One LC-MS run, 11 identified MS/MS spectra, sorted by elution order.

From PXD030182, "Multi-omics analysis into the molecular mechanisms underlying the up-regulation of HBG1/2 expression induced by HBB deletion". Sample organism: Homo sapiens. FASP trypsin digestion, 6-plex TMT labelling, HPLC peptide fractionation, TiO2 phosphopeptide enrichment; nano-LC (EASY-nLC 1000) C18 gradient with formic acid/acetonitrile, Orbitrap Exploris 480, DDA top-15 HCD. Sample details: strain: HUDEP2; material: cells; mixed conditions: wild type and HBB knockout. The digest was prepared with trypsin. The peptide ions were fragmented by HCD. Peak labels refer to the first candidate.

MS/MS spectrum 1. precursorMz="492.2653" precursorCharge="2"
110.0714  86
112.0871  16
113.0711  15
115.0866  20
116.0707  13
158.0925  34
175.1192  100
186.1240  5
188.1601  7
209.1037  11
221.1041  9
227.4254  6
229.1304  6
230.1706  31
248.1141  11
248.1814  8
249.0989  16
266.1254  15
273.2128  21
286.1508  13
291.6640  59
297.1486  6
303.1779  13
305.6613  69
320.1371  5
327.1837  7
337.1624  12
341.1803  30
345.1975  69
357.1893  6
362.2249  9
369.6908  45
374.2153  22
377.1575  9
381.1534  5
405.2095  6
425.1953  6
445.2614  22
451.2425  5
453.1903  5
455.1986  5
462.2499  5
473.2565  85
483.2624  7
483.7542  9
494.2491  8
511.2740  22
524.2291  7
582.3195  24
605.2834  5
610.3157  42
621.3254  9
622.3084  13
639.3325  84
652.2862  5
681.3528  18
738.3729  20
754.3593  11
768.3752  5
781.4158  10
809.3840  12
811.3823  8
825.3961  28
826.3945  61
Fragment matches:
| m/z | ion |
|---|---|
| 175.1192 | y1 |
| 303.1779 | y3 |
| 374.2153 | y4 |
| 511.2740 | y5 |
| 639.3325 | y6 |
| 345.1975 | b1 |
| 473.2565 | b2 |
| 610.3157 | b3 |
| 681.3528 | b4 |
| 341.1803 | b4^2+ |
| 738.3729 | b5 |
| 369.6908 | b5^2+ |
| 405.2095 | b6^2+ |
| 158.0925 | y1-NH3 |
| 229.1304 | y2-NH3 |
| 286.1508 | y3-NH3 |
| 357.1893 | y4-NH3 |
| 494.2491 | y5-NH3 |
| 622.3084 | y6-NH3 |
| 445.2614 | a2 |
| 582.3195 | a3 |
| 483.2624 | precursor-H2O^2+ |
| 483.7542 | precursor-NH3^2+ |
| 209.1037 | int HA |
| 266.1254 | int QH |
| 337.1624 | int QHA |
| 110.0714 | imm(H) |
| 112.0871 | imm(R-NH3) |
| 230.1706 | tag ion |
Plausible peptides:
1) [+229.1629]-DQHAGAR (confidence 0.99)
Precursor neutral mass: 982.516 Da

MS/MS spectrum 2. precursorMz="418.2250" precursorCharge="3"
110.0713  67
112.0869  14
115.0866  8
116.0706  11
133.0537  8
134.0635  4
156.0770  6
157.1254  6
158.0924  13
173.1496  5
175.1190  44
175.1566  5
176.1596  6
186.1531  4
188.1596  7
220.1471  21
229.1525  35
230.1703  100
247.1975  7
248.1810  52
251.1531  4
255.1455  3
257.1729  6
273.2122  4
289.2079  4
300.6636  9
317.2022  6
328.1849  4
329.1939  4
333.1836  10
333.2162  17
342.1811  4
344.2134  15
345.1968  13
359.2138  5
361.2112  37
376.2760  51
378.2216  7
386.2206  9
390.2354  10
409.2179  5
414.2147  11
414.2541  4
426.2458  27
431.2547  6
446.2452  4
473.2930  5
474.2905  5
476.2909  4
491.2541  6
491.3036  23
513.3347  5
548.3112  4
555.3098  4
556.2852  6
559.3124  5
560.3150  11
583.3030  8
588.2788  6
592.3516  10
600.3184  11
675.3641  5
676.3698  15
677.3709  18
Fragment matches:
| m/z | ion |
|---|---|
| 175.1190 | y1 |
| 329.1939 | y3 |
| 426.2458 | y4 |
| 344.2134 | b2 |
| 414.2147 | b6^2+ |
| 491.2541 | b8^2+ |
| 158.0924 | y1-NH3 |
| 255.1455 | y2-NH3 |
| 409.2179 | y4-NH3 |
| 112.0869 | imm(R-NH3) |
| 230.1703 | tag ion |
Plausible peptides:
1) [+229.1629]-GGPDRDPGPR (confidence 0.99)
Precursor neutral mass: 1251.653 Da

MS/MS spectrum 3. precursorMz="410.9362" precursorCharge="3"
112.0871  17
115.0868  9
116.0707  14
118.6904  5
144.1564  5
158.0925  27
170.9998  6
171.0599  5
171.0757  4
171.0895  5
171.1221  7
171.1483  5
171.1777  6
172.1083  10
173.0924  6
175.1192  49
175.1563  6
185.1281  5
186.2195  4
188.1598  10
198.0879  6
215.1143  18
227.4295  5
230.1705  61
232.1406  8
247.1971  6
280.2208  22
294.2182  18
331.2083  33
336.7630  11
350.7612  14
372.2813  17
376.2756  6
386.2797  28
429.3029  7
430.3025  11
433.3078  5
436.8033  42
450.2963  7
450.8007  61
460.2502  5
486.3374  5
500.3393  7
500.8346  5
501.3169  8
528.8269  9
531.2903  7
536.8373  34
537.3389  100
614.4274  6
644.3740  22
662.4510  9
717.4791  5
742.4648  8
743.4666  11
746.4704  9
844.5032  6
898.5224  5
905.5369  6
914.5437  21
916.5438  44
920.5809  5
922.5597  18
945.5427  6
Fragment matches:
| m/z | ion |
|---|---|
| 175.1192 | y1 |
| 232.1406 | y2 |
| 331.2083 | y3 |
| 460.2502 | y4 |
| 531.2903 | y5 |
| 644.3740 | y6 |
| 294.2182 | b1^2+ |
| 350.7612 | b2^2+ |
| 386.2797 | b3^2+ |
| 450.8007 | b4^2+ |
| 500.3393 | b5^2+ |
| 158.0925 | y1-NH3 |
| 215.1143 | y2-NH3 |
| 112.0871 | imm(R-NH3) |
| 230.1705 | tag ion |
Plausible peptides:
1) [+229.1629]-K[+229.1629]LAEVGR (confidence 0.99)
Precursor neutral mass: 1229.787 Da

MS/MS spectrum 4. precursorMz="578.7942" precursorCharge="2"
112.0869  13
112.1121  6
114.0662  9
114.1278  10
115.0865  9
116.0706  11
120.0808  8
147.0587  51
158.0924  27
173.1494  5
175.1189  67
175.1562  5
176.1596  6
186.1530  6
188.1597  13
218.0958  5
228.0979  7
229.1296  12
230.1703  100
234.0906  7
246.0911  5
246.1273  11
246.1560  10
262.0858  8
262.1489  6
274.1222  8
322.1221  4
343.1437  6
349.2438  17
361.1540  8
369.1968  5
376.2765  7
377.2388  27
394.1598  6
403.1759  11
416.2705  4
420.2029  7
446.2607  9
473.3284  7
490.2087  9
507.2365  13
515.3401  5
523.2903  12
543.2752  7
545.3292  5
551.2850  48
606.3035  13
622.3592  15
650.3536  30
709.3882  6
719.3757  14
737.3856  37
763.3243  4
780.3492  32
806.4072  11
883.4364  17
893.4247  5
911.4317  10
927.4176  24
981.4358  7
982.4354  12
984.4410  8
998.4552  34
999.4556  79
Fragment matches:
| m/z | ion |
|---|---|
| 175.1189 | y1 |
| 246.1560 | y2 |
| 420.2029 | y3 |
| 507.2365 | y4 |
| 606.3035 | y5 |
| 780.3492 | y6 |
| 377.2388 | b1 |
| 551.2850 | b2 |
| 650.3536 | b3 |
| 737.3856 | b4 |
| 911.4317 | b5 |
| 158.0924 | y1-NH3 |
| 229.1296 | y2-NH3 |
| 403.1759 | y3-NH3 |
| 490.2087 | y4-NH3 |
| 763.3243 | y6-NH3 |
| 719.3757 | b4-H2O |
| 893.4247 | b5-H2O |
| 349.2438 | a1 |
| 523.2903 | a2 |
| 622.3592 | a3 |
| 709.3882 | a4 |
| 883.4364 | a5 |
| 218.0958 | int C[+71.0371]A-CO |
| 234.0906 | int SC[+71.0371]-CO |
| 246.0911 | int C[+71.0371]A |
| 246.1273 | int C[+71.0371]V-CO |
| 262.0858 | int SC[+71.0371] |
| 274.1222 | int C[+71.0371]V |
| 343.1437 | int C[+71.0371]VS-H2O |
| 361.1540 | int C[+71.0371]VS |
| 112.0869 | imm(R-NH3) |
| 120.0808 | imm(F) |
| 230.1703 | tag ion |
Plausible peptides:
1) [+229.1629]-FC[+71.0371]VSC[+71.0371]AR (confidence 0.90)
Precursor neutral mass: 1155.574 Da

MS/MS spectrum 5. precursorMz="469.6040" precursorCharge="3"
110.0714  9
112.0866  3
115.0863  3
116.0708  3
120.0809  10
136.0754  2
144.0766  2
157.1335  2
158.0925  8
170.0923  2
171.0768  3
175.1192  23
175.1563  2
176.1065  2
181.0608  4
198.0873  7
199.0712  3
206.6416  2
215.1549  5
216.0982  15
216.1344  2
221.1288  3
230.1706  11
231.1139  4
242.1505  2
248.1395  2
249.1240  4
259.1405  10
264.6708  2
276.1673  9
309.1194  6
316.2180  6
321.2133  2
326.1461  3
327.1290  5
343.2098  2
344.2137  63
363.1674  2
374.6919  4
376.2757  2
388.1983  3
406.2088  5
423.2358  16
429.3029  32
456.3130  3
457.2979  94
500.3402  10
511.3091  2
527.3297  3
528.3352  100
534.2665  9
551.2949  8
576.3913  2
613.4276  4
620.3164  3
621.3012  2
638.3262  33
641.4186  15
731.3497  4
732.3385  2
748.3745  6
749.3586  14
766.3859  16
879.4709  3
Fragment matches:
| m/z | ion |
|---|---|
| 175.1192 | y1 |
| 276.1673 | y2 |
| 423.2358 | y3 |
| 551.2949 | y4 |
| 638.3262 | y5 |
| 766.3859 | y6 |
| 879.4709 | y7 |
| 344.2137 | b1 |
| 457.2979 | b2 |
| 528.3352 | b3 |
| 641.4186 | b4 |
| 158.0925 | y1-NH3 |
| 259.1405 | y2-NH3 |
| 406.2088 | y3-NH3 |
| 534.2665 | y4-NH3 |
| 620.3164 | y5-H2O |
| 621.3012 | y5-NH3 |
| 748.3745 | y6-H2O |
| 749.3586 | y6-NH3 |
| 374.6919 | y6-H2O^2+ |
| 511.3091 | b3-NH3 |
| 316.2180 | a1 |
| 429.3029 | a2 |
| 500.3402 | a3 |
| 613.4276 | a4 |
| 198.0873 | int QS-H2O |
| 216.0982 | int QS |
| 221.1288 | int FT-CO |
| 231.1139 | int FT-H2O |
| 242.1505 | int IQ |
| 249.1240 | int FT |
| 363.1674 | int SQF |
| 112.0866 | imm(R-NH3) |
| 120.0809 | imm(F) |
| 230.1706 | tag ion |
Plausible peptides:
1) [+229.1629]-NIAIQSQFTR (confidence 0.99)
Precursor neutral mass: 1405.790 Da

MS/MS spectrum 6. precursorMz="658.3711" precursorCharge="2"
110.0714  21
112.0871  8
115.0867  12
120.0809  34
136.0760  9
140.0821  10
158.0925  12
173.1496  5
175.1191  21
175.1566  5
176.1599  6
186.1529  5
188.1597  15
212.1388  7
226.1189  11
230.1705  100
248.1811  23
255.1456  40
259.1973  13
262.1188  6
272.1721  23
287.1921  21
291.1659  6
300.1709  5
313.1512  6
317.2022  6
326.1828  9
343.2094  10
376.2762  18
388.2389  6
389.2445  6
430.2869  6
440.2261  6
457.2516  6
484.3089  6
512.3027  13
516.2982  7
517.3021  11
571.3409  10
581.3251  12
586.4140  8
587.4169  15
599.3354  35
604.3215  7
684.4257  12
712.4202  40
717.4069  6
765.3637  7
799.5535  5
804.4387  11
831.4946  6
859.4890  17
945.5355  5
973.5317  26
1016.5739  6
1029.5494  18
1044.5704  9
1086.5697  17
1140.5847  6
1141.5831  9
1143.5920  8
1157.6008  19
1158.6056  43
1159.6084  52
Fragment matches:
| m/z | ion |
|---|---|
| 175.1191 | y1 |
| 272.1721 | y2 |
| 343.2094 | y3 |
| 457.2516 | y4 |
| 604.3215 | y5 |
| 717.4069 | y6 |
| 804.4387 | y7 |
| 1029.5494 | y9 |
| 287.1921 | b1 |
| 512.3027 | b3 |
| 599.3354 | b4 |
| 712.4202 | b5 |
| 859.4890 | b6 |
| 973.5317 | b7 |
| 1044.5704 | b8 |
| 158.0925 | y1-NH3 |
| 255.1456 | y2-NH3 |
| 326.1828 | y3-NH3 |
| 440.2261 | y4-NH3 |
| 581.3251 | b4-H2O |
| 259.1973 | a1 |
| 484.3089 | a3 |
| 571.3409 | a4 |
| 684.4257 | a5 |
| 831.4946 | a6 |
| 945.5355 | a7 |
| 1016.5739 | a8 |
| 226.1189 | int PQ |
| 262.1188 | int FN |
| 313.1512 | int PQS |
| 112.0871 | imm(R-NH3) |
| 120.0809 | imm(F) |
| 230.1705 | tag ion |
Plausible peptides:
1) [+229.1629]-GPQSLFNAPR (confidence 0.99)
Precursor neutral mass: 1314.728 Da

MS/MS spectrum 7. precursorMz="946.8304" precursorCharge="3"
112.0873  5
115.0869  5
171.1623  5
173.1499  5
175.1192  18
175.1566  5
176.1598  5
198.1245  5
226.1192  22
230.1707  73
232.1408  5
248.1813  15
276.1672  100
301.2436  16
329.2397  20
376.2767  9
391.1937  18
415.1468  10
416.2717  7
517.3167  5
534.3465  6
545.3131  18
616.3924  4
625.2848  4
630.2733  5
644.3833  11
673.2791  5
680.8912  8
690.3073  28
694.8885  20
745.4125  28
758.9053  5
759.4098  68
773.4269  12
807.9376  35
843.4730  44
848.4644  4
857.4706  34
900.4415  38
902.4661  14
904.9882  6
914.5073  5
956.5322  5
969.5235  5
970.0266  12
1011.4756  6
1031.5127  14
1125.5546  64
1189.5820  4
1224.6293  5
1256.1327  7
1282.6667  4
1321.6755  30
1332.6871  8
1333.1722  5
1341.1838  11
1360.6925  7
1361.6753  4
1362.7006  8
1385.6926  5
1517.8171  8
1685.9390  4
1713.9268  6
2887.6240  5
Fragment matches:
| m/z | ion |
|---|---|
| 175.1192 | y1 |
| 276.1672 | y2 |
| 391.1937 | y3 |
| 690.3073 | y6 |
| 900.4415 | y8 |
| 1125.5546 | y10 |
| 1224.6293 | y11 |
| 1321.6755 | y12 |
| 329.2397 | b1 |
| 416.2717 | b2 |
| 545.3131 | b3 |
| 644.3833 | b4 |
| 773.4269 | b5 |
| 902.4661 | b6 |
| 1031.5127 | b7 |
| 694.8885 | b8^2+ |
| 1517.8171 | b9 |
| 759.4098 | b9^2+ |
| 807.9376 | b10^2+ |
| 1713.9268 | b11 |
| 857.4706 | b11^2+ |
| 970.0266 | b13^2+ |
| 1332.6871 | b20^2+ |
| 673.2791 | y6-NH3 |
| 1011.4756 | y9-NH3 |
| 848.4644 | b11-H2O^2+ |
| 301.2436 | a1 |
| 517.3167 | a3 |
| 616.3924 | a4 |
| 1685.9390 | a11 |
| 198.1245 | int PQ-CO |
| 226.1192 | int PQ |
| 415.1468 | int PSDD |
| 625.2848 | int PLPSDD |
| 112.0873 | imm(R-NH3) |
| 230.1707 | tag ion |
Plausible peptides:
1) [+229.1629]-VSEVEEEK[+229.1629]EPVPQPLPSDDTR (confidence 0.99)
Precursor neutral mass: 2837.469 Da

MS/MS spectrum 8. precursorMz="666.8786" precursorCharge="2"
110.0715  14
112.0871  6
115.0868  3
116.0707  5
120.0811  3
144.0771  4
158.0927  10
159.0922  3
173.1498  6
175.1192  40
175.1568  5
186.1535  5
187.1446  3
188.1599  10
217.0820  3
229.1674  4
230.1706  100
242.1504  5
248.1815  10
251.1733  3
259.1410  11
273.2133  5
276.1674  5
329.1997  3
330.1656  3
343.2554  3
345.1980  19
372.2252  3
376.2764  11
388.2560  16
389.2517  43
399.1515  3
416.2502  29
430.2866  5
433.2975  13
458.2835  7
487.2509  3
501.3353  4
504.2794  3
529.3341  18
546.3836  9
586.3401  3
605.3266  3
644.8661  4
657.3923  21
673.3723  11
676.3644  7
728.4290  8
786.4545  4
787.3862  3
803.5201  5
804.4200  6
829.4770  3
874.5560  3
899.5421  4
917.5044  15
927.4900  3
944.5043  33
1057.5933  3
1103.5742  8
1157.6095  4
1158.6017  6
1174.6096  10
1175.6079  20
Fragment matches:
| m/z | ion |
|---|---|
| 175.1192 | y1 |
| 276.1674 | y2 |
| 389.2517 | y3 |
| 504.2794 | y4 |
| 605.3266 | y5 |
| 676.3644 | y6 |
| 804.4200 | y7 |
| 917.5044 | y8 |
| 416.2502 | b1 |
| 529.3341 | b2 |
| 657.3923 | b3 |
| 728.4290 | b4 |
| 829.4770 | b5 |
| 944.5043 | b6 |
| 1057.5933 | b7 |
| 158.0927 | y1-NH3 |
| 259.1410 | y2-NH3 |
| 372.2252 | y3-NH3 |
| 487.2509 | y4-NH3 |
| 388.2560 | a1 |
| 501.3353 | a2 |
| 217.0820 | int TD |
| 242.1504 | int LQ |
| 330.1656 | int TDL |
| 112.0871 | imm(R-NH3) |
| 159.0922 | imm(W) |
| 230.1706 | tag ion |
Plausible peptides:
1) [+229.1629]-WLQATDLTR (confidence 0.99)
Precursor neutral mass: 1331.743 Da

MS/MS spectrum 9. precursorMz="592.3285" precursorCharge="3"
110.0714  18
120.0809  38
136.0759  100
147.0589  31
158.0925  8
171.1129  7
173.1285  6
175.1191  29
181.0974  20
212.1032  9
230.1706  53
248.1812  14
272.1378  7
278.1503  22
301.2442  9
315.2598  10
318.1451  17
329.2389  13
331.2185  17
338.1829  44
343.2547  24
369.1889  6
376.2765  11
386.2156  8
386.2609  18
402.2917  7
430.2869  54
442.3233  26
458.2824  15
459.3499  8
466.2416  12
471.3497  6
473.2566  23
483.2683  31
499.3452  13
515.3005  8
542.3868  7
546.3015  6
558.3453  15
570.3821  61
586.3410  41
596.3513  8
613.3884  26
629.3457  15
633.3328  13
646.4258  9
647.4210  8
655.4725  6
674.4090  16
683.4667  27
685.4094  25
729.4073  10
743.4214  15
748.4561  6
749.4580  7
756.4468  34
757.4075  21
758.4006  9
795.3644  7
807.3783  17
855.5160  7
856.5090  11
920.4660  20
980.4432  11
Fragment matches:
| m/z | ion |
|---|---|
| 175.1191 | y1 |
| 546.3015 | y5 |
| 633.3328 | y6 |
| 807.3783 | y7 |
| 920.4660 | y8 |
| 473.2566 | b2 |
| 586.3410 | b3 |
| 685.4094 | b4 |
| 756.4468 | b5 |
| 855.5160 | b6 |
| 158.0925 | y1-NH3 |
| 331.2185 | a1 |
| 558.3453 | a3 |
| 230.1706 | tag ion |
Plausible peptides:
1) [+229.1629]-ENLVAVLC[+71.0371]SNGSIR (confidence 0.90)
Precursor neutral mass: 1773.964 Da

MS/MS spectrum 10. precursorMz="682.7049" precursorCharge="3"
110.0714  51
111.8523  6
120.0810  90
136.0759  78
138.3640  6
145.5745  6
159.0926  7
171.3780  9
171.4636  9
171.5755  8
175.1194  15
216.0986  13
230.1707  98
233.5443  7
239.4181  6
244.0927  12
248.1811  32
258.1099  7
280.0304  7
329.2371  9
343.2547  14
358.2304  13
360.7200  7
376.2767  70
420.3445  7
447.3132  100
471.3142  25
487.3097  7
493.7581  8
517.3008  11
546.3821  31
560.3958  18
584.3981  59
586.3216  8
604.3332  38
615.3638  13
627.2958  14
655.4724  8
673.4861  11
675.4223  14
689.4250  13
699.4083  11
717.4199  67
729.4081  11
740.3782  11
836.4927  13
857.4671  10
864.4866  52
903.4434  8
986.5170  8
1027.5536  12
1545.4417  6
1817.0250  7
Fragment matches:
| m/z | ion |
|---|---|
| 376.2767 | y1 |
| 447.3132 | y2 |
| 546.3821 | y3 |
| 675.4223 | y4 |
| 343.2547 | b1 |
| 517.3008 | b2 |
| 604.3332 | b3 |
| 717.4199 | b4 |
| 864.4866 | b5 |
| 1027.5536 | b6 |
| 586.3216 | b3-H2O |
| 699.4083 | b4-H2O |
| 689.4250 | a4 |
| 836.4927 | a5 |
| 216.0986 | int TN |
| 244.0927 | int NE |
| 120.0810 | imm(F) |
| 136.0759 | imm(Y) |
| 230.1707 | tag ion |
Plausible peptides:
1) [+229.1629]-LC[+71.0371]SLFYTNEEVAK[+229.1629] (confidence 0.90)
Precursor neutral mass: 2045.093 Da

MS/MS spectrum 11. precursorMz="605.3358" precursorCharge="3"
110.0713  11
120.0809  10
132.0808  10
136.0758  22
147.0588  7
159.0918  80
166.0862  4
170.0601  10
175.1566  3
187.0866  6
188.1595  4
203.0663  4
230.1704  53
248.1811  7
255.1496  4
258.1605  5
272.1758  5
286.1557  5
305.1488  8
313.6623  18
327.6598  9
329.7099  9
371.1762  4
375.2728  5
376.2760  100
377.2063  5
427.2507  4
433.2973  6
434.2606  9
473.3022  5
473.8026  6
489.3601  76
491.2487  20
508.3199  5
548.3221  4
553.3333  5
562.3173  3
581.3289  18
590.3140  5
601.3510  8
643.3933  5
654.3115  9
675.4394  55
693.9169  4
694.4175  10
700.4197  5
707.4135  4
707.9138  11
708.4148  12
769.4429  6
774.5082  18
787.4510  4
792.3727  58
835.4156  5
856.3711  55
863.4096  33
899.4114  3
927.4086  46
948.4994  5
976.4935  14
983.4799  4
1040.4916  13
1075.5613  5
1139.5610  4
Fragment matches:
| m/z | ion |
|---|---|
| 376.2760 | y1 |
| 489.3601 | y2 |
| 675.4394 | y3 |
| 774.5082 | y4 |
| 377.2063 | b1 |
| 491.2487 | b2 |
| 654.3115 | b3 |
| 856.3711 | b5 |
| 927.4086 | b6 |
| 1040.4916 | b7 |
| 1139.5610 | b8 |
| 329.7099 | y3-NH3^2+ |
| 427.2507 | b2-CH4SO |
| 590.3140 | b3-CH4SO |
| 792.3727 | b5-CH4SO |
| 863.4096 | b6-CH4SO |
| 976.4935 | b7-CH4SO |
| 1075.5613 | b8-CH4SO |
| 899.4114 | a6 |
| 203.0663 | int SD |
| 258.1605 | int VW-CO |
| 286.1557 | int VW |
| 136.0758 | imm(Y) |
| 159.0918 | imm(W) |
| 230.1704 | tag ion |
Plausible peptides:
1) [+229.1629]-M[+15.9949]NYSDAIVWLK[+229.1629] (confidence 0.99)
Precursor neutral mass: 1812.986 Da